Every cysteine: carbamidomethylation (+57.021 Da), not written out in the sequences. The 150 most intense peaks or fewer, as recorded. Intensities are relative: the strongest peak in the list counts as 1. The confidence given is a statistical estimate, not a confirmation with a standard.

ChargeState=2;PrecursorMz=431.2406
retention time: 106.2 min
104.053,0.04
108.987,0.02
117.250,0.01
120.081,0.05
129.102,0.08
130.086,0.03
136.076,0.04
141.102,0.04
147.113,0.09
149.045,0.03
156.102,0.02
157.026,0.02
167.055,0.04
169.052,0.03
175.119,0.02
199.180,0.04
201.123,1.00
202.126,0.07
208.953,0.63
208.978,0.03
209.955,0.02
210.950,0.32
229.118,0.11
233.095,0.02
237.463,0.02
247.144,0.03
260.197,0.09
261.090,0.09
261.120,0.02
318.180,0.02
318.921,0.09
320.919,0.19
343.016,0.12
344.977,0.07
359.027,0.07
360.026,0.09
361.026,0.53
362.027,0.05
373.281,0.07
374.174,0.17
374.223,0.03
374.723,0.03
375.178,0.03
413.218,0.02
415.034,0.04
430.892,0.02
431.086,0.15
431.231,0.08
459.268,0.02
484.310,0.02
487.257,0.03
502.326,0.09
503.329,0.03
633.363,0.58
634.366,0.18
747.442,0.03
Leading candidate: DIMELLK
Confidence: 0.98
Competing matches: none
Mods: none
Formula: C38H68N8O12S
Precursor error: -1.3 ppm
Intensity explained: 48%
Cleavages seen: 5 of 6
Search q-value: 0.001
Residues whose order the peaks leave open: D1-I2
What each peak is:
ion	m/z
immonium M	104.053
y1-H2O	129.102
y1-NH3	130.086
y1	147.113
a2	201.123
a2 13C	202.126
b2	229.118
internal-ME-CO	233.095
y2	260.197
internal-ME	261.090
y3	373.281
internal-IME	374.174
internal-IME 13C	375.178
y4-H2O	484.310
internal-IMEL	487.257
y4	502.326
y4 13C	503.329
y5	633.363
y5 13C	634.366

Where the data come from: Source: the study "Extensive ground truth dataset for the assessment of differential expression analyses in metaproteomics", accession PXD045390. Enzyme used for proteolysis: trypsin. Acquired on Orbitrap Exploris 480 with HCD.